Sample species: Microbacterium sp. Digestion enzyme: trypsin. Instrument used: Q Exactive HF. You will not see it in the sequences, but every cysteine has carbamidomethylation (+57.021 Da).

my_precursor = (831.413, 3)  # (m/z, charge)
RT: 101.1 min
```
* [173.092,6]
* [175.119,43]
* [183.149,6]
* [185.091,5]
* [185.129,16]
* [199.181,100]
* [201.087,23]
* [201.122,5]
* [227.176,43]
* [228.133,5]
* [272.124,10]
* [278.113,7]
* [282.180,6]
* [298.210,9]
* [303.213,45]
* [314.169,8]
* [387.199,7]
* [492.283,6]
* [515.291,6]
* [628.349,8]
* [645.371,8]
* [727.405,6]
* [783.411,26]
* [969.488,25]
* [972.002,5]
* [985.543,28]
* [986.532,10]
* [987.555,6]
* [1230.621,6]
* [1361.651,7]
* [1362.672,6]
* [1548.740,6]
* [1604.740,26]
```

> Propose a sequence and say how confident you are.
* IIAEAYNIGWMNFWGPNPDKR (prob. 99%)

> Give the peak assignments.
173.092 [AE-28 internal]; 175.119 [y1]; 185.129 [IA internal]; 199.181 [a2]; 201.087 [AE internal]; 227.176 [b2]; 228.133 [NI internal]; 272.124 [AEA internal]; 278.113 [YN internal]; 298.210 [b3]; 303.213 [y2]; 314.169 [IAE internal]; 515.291 [y4]; 783.411 [y7]; 969.488 [y8]; 1361.651 [y11]; 1604.740 [y13]

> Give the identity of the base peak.
m/z 199.181 is assigned as a2, that is, the first 2 residues (II), charge 1+, minus CO.